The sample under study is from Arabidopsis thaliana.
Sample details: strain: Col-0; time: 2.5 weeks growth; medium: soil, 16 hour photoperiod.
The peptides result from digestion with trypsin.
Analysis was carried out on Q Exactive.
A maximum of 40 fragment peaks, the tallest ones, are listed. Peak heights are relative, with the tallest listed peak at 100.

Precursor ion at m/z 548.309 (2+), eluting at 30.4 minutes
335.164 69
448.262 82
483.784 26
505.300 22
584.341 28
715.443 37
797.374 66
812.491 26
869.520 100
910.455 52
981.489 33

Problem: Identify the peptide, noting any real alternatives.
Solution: EPGPLPGISTK (0.99)

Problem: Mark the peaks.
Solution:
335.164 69 ?
448.262 82 ?
483.784 26 y10++
505.300 22 y5
584.341 28 y6-H2O
715.443 37 y7
797.374 66 ?
812.491 26 y8
869.520 100 y9
910.455 52 ?
981.489 33 ?